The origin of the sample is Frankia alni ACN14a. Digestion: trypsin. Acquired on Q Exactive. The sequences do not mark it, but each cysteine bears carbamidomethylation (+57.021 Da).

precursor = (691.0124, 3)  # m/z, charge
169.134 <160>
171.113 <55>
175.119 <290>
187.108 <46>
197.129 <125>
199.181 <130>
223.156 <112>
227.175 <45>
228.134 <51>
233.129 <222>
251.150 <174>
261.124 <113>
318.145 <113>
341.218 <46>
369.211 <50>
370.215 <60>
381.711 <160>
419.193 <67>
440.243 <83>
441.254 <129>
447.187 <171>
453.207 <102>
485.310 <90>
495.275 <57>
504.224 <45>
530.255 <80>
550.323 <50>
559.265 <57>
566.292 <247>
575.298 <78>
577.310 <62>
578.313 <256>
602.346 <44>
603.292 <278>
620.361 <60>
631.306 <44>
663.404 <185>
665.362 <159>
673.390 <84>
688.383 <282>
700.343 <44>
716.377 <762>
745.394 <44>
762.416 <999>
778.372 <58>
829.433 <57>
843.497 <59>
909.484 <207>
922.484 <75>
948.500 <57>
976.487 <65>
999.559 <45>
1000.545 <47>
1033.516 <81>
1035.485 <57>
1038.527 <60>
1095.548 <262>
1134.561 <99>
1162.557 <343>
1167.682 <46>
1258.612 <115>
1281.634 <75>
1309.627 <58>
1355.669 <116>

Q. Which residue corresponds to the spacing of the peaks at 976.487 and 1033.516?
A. The separation is 57.029, consistent with glycine (G) at residue mass 57.021.

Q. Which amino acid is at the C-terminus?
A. The residue is arginine (R).

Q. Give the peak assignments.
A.
- y1 +R, 175.119
- y3 +YD, 453.207
- y4 +L, 566.292
- y5 +V, 665.362
- y6 +P, 762.416
- y6^2, 381.711
- y7 +F, 909.484
- y8 +E, 1038.527
- y9 +G, 1095.548
- y10 +Y, 1258.612
- y11 +P, 1355.669
- b4, 504.224
- b5 +V, 603.292
- b6 +I, 716.377
- b8 +PY, 976.487
- b9 +G, 1033.516
- b10 +E, 1162.557
- b11 +F, 1309.627
- y6-NH3, 745.394
- a5, 575.298
- a6, 688.383
- a8, 948.500
- a10, 1134.561
- a11, 1281.634
- int PV-CO, 169.134
- int PV, 197.129
- int PY-CO, 233.129
- int PY, 261.124
- int PYG, 318.145
- int PYGE, 447.187

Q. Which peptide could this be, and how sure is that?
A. MRDTVIPYGEFPVLYDR, 0.99

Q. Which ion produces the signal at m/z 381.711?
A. What appears at m/z 381.711 is y6^2, namely the last 6 residues (PVLYDR), charge 2+.